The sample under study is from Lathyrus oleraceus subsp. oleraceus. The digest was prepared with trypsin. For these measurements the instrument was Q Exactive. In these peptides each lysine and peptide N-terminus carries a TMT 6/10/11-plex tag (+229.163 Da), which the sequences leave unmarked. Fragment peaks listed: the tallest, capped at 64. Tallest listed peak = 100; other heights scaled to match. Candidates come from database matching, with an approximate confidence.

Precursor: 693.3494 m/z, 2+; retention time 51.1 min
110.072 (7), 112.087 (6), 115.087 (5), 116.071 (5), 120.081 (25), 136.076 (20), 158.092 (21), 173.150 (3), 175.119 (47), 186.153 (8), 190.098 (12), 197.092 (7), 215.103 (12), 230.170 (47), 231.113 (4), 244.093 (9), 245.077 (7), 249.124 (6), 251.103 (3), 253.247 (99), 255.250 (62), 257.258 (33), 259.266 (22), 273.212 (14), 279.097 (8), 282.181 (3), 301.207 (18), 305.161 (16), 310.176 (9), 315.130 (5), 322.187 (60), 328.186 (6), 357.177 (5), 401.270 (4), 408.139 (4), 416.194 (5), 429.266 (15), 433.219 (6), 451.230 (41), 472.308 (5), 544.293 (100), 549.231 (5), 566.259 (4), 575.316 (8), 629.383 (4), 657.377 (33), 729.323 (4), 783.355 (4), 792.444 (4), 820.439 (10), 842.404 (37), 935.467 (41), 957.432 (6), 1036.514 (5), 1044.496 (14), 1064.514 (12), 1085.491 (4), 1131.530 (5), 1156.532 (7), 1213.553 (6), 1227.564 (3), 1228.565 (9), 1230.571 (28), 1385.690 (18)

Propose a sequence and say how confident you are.
AQDIYDEFR, high, 99%

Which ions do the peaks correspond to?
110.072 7 n/a
112.087 6 Imm-R-17
115.087 5 n/a
116.071 5 n/a
120.081 25 Imm-F
136.076 20 Imm-Y
158.092 21 y1-17
173.150 3 n/a
175.119 47 y1
186.153 8 n/a
190.098 12 n/a
197.092 7 n/a
215.103 12 n/a
230.170 47 tag ion
231.113 4 n/a
244.093 9 internal QD
245.077 7 internal DE
249.124 6 n/a
251.103 3 internal YD-28
253.247 99 n/a
255.250 62 n/a
257.258 33 n/a
259.266 22 n/a
273.212 14 a1
279.097 8 internal YD
282.181 3 n/a
301.207 18 b1
305.161 16 y2-17
310.176 9 n/a
315.130 5 n/a
322.187 60 y2
328.186 6 n/a
357.177 5 internal QDI
401.270 4 a2
408.139 4 internal YDE
416.194 5 n/a
429.266 15 b2
433.219 6 y3-18
451.230 41 y3
472.308 5 n/a
544.293 100 b3
549.231 5 y4-17
566.259 4 y4
575.316 8 n/a
629.383 4 a4
657.377 33 b4
729.323 4 y5
783.355 4 n/a
792.444 4 a5
820.439 10 b5
842.404 37 y6
935.467 41 b6
957.432 6 y7
1036.514 5 a7
1044.496 14 n/a
1064.514 12 b7
1085.491 4 y8
1131.530 5 n/a
1156.532 7 n/a
1213.553 6 n/a
1227.564 3 n/a
1228.565 9 n/a
1230.571 28 n/a
1385.690 18 precursor

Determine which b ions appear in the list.
b1, b2, b3, b4, b5, b6 and b7.